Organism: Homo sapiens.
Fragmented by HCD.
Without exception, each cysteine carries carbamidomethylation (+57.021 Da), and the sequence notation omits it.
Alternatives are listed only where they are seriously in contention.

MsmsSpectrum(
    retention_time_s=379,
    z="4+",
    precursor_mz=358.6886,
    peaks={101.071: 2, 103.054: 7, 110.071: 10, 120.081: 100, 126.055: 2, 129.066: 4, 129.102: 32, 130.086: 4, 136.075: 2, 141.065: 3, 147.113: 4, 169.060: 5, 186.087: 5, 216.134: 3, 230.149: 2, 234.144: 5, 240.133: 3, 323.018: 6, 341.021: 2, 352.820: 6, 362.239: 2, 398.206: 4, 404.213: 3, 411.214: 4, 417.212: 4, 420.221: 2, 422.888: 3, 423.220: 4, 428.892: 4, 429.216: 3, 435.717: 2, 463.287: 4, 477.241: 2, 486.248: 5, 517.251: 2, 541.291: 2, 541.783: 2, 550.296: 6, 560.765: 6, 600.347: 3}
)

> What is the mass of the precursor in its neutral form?
Multiplying (m/z − 1.00728) by 4 gives a neutral mass of 1430.725 Da.

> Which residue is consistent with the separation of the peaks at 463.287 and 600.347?
Observed difference: 137.060. Matching residue: histidine (H). Residue mass: 137.059.

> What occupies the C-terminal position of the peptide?
Lysine (K)

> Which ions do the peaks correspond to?
120.08 is immonium F, 129.10 is y1-H2O+, 110.07 is immonium H, 550.30 is y9++, 234.14 is y2+, 186.09 is internal GQ, 486.25 is y8++, 428.89 is y11+++, 463.29 is y4+, 147.11 is y1+, 130.09 is y1-NH3+, 429.22 is b11+++, 600.35 is y5+, 216.13 is y2-H2O+, 101.07 is immonium Q, 541.78 is y9-NH3++, 541.29 is y9-H2O++, 420.22 is y7-NH3++, 477.24 is y8-H2O++, 362.24 is y3+, 230.15 is internal TK

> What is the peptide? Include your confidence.
1. FGQKDQQHTKSK (confidence 0.99)

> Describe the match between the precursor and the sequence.
Compared with the calculated m/z (358.6889), the error amounts to -0.9 ppm.

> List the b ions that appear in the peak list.
b11.

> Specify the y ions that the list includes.
y1, y2, y3, y4, y5, y8, y9 and y11.

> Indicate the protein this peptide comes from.
Semenogelin-2 (SEMG2, Q02383), residues 49 to 60.